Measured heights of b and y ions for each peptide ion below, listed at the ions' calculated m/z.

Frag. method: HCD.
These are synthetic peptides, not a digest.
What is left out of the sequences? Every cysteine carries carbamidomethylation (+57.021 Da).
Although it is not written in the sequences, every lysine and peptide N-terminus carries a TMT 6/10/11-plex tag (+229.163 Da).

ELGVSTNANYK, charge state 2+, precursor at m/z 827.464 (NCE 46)
* 359.213; 1000 (b1)
* 529.318; 720 (b3)
* 376.276; 340 (y1)
* 472.297; 330 (b2)
* 628.387; 210 (b4)
* 539.339; 140 (y2)
* 715.419; 110 (b5)
* 816.466; 110 (b6)
* 653.382; 80 (y3)
* 930.509; 60 (b7)
* 724.419; 40 (y4)
* 838.462; 30 (y5)
* 939.510; 10 (y6)
* 1001.547; 10 (b8)
* 1026.542; 10 (y7)
* 1115.589; 10 (b9)

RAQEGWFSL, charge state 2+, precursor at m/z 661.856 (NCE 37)
* 479.259; 1000 (b6 2+)
* 552.793; 730 (b7 2+)
* 219.134; 640 (y2)
* 596.309; 420 (b8 2+)
* 957.510; 410 (b6)
* 386.219; 390 (b5 2+)
* 771.431; 340 (b5)
* 357.708; 250 (b4 2+)
* 132.102; 230 (y1)
* 714.410; 130 (b4)
* 1104.579; 120 (b7)
* 386.271; 110 (b1)
* 366.202; 70 (y3)
* 585.367; 60 (b3)
* 1191.611; 30 (b8)

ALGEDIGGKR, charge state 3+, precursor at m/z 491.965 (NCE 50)
* 175.119; 1000 (y1)
* 301.207; 750 (b1)
* 715.382; 460 (b5)
* 471.313; 380 (b3)
* 414.291; 310 (b2)
* 600.355; 250 (b4)
* 380.256; 220 (y5 2+)
* 759.504; 90 (y5)
* 323.714; 70 (y4 2+)
* 646.420; 40 (y4)
* 532.377; 30 (y2)
* 874.531; 30 (y6)
* 885.488; 30 (b7)
* 1060.595; 30 (y8)
* 437.769; 20 (y6 2+)

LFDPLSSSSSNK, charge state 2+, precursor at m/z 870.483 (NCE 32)
* 605.350; 1000 (b3)
* 1135.616; 660 (y9)
* 343.254; 200 (b1)
* 490.319; 130 (y2)
* 838.447; 110 (y6)
* 925.479; 90 (y7)
* 376.276; 80 (y1)
* 1250.643; 80 (y10)
* 1397.711; 80 (y11)
* 751.415; 60 (y5)
* 815.486; 60 (b5)
* 577.351; 40 (y3)
* 664.383; 40 (y4)
* 568.311; 20 (y9 2+)
* 1038.563; 20 (y8)
* 1364.690; 20 (b11)

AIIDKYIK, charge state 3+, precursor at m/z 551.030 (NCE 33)
* 505.344; 1000 (y4 2+)
* 642.402; 420 (b4)
* 675.942; 220 (y7 2+)
* 414.291; 200 (b2)
* 619.400; 180 (y6 2+)
* 301.207; 170 (b1)
* 376.276; 150 (y1)
* 638.407; 120 (b7 2+)
* 562.858; 110 (y5 2+)
* 581.865; 110 (b6 2+)
* 489.360; 80 (y2)
* 500.334; 80 (b5 2+)
* 527.375; 50 (b3)
* 652.423; 50 (y3)
* 245.184; 20 (y2 2+)

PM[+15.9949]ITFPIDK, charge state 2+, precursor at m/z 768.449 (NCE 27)
* 376.276; 1000 (y1)
* 701.440; 410 (y4)
* 1160.622; 210 (b8)
* 835.459; 200 (b5)
* 848.508; 160 (y5)
* 949.556; 150 (y6)
* 491.303; 120 (y2)
* 587.342; 110 (b3)
* 688.390; 110 (b4)
* 474.258; 80 (b2)
* 1062.640; 40 (y7)
* 1045.595; 30 (b7)

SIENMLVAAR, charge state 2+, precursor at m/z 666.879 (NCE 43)
* 175.119; 1000 (y1)
* 673.372; 540 (b4)
* 317.202; 480 (b1)
* 804.412; 250 (b5)
* 559.329; 200 (b3)
* 430.286; 160 (b2)
* 246.156; 90 (y2)
* 416.262; 90 (y4)
* 917.496; 80 (b6)
* 774.429; 70 (y7)
* 529.346; 50 (y5)
* 1158.639; 40 (b9)
* 660.386; 30 (y6)
* 903.472; 30 (y8)
* 1016.556; 30 (y9)

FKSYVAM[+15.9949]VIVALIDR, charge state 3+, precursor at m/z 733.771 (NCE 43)
* 175.119; 1000 (y1)
* 577.852; 890 (b6 2+)
* 492.800; 760 (b4 2+)
* 542.334; 640 (b5 2+)
* 411.268; 310 (b3 2+)
* 799.504; 310 (y7)
* 686.420; 300 (y6)
* 651.370; 290 (b7 2+)
* 587.351; 240 (y5)
* 898.572; 220 (y8)
* 377.239; 140 (b1)
* 367.752; 100 (b2 2+)
* 516.314; 100 (y4)
* 700.904; 100 (b8 2+)
* 984.592; 90 (b4)
* 290.146; 80 (y2)
* 403.230; 80 (y3)
* 1083.660; 80 (b5)
* 1154.697; 80 (b6)
* 821.529; 70 (b3)
* 1823.066; 50 (y14)
* 757.446; 40 (b9 2+)
* 955.583; 40 (b13 2+)
* 733.408; 30 (y13 2+)
* 608.360; 20 (y11 2+)
* 842.499; 20 (b11 2+)

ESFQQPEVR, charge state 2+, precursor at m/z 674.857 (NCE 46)
* 175.119; 1000 (y1)
* 274.187; 940 (y2)
* 446.245; 620 (b2)
* 593.313; 500 (b3)
* 359.213; 460 (b1)
* 721.372; 360 (b4)
* 500.283; 220 (y4)
* 849.430; 130 (b5)
* 990.500; 100 (y8)
* 628.341; 30 (y5)
* 756.400; 30 (y6)
* 903.468; 30 (y7)
* 403.230; 20 (y3)
* 1075.526; 10 (b7)